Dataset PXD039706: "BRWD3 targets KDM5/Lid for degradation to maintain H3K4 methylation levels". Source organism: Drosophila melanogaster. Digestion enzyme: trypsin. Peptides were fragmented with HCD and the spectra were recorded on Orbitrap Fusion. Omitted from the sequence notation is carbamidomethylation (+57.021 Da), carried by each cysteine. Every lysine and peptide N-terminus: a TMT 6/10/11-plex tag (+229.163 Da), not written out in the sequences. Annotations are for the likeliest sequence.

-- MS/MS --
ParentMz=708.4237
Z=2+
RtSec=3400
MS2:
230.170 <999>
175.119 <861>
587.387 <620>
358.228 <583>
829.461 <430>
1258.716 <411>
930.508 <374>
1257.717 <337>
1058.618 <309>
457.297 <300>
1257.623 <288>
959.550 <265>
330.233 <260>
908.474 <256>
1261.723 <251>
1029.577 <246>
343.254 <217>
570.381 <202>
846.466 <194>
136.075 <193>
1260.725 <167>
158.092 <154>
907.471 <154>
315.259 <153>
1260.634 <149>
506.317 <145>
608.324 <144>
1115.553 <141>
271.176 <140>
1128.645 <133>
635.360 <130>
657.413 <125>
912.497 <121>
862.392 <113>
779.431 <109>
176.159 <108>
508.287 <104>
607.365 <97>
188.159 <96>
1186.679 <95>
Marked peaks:
175.119  y1 +R
587.387  y5
846.466  y8 +SGD
959.550  y9 +L
1058.618  y10 +V
358.228  b1 +Q
457.297  b2 +V
570.381  b3 +L
657.413  b4 +S
829.461  b6 +GD
930.508  b7 +T
1029.577  b8 +V
1128.645  b9 +V
158.092  y1-17
271.176  y2-17
912.497  b7-18
330.233  a1
230.170  intact tag
Likeliest peptide: QVLSGDTVVIR, firm, 99%
Calculated mass: 1414.8347 Da
Mass error: -1.3 ppm
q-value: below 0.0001
Protein match: Staphylococcal nuclease domain-containing protein 1 (Tudor-SN, Q9W0S7)
Neutral mass: 1414.833 Da